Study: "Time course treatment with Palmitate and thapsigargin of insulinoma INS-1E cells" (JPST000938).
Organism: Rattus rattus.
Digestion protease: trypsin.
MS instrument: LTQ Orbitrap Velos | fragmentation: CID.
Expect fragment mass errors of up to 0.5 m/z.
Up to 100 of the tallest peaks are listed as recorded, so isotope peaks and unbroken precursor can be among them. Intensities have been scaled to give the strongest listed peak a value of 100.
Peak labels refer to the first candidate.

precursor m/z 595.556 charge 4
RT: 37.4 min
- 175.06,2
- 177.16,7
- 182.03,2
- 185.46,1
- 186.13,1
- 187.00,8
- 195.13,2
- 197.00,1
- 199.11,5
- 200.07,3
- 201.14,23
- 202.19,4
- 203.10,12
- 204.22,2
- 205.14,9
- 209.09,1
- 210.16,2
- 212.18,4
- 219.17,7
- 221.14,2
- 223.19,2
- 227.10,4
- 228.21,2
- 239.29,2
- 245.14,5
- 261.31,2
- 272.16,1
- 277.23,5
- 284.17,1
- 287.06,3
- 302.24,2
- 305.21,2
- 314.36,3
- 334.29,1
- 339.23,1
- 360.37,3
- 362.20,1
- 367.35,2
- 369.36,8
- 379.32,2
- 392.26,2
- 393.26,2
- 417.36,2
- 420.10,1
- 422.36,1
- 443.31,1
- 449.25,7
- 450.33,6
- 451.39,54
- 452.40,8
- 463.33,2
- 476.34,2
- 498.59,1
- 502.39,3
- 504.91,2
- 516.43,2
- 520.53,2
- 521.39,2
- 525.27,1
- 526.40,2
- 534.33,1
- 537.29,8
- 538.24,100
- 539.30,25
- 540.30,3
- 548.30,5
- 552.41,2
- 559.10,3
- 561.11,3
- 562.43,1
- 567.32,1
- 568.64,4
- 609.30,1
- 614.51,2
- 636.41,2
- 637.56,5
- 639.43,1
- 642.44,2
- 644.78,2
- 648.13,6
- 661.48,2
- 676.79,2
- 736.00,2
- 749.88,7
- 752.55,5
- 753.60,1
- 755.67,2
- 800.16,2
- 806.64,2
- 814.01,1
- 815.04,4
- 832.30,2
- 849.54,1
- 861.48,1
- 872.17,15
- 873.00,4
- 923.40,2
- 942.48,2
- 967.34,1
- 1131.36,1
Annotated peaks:
* 451.39 = y1+ +K(itraq8)
* 538.24 = y2+ +S
* 637.56 = y3+ +V
* 752.55 = y4+ +D
* 476.34 = b5++
* 648.13 = b9++
* 749.88 = b11++ +GF
* 872.17 = b13++ +ED
* 521.39 = y2-NH3+
* 753.60 = y4+ 13C
Best hit: (itraq8)-M(ox)DRDLGSAQGFEDVSK(itraq8), probability 99%
Modified residues: an iTRAQ 8-plex tag on the N-terminus, oxidation on M1 and an iTRAQ 8-plex tag on K16
Chemical formula: C86[13C]14H163N27[15N]2O35S
Theoretical neutral mass: 2378.1997 Da
Explained intensity: 40%
Observed mass: 2378.195 Da
Order not shown by the fragments: M1-L5, G6-Q9, G10-F11